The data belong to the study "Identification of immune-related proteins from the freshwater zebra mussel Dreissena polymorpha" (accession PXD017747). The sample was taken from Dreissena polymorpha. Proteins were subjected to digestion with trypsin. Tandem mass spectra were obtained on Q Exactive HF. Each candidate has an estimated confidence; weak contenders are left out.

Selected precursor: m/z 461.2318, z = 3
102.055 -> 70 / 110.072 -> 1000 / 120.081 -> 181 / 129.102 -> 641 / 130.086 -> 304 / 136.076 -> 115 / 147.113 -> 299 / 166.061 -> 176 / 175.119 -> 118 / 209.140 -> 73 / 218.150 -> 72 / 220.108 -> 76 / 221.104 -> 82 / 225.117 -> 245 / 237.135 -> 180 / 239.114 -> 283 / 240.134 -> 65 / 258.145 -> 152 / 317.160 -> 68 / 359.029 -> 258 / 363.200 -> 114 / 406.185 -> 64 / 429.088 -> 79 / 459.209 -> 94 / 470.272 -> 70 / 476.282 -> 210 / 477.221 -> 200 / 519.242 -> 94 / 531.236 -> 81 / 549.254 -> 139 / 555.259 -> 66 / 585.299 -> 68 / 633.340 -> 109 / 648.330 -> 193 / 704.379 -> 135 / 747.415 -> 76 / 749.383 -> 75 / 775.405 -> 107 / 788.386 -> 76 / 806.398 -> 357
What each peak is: 175.12 = y1 +R | 363.20 = y3 +TS | 476.28 = y4 +I | 648.33 = y6 +GD | 749.38 = y7 +T | 806.40 = y8 +G | 239.11 = b2 +HT | 477.22 = b4 +TH | 317.16 = b6++ +VG | 788.39 = y8-H2O | 221.10 = b2-H2O | 459.21 = b4-H2O | 209.14 = int HV-CO | 237.14 = int HV | 240.13 = int VGT-H2O | 258.15 = int VGT | 110.07 = Imm-H
Top hit: HTTHVGTGDITSR [near certain]
PTMs: none | Chemical formula: C56H92N20O21 | Monoisotopic mass: 1380.6746 Da | Precursor mass error: -0.7 ppm | Share of listed intensity explained: 49% | Cleavages seen: 8 of 12 | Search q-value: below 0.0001 | Species: Dreissena polymorpha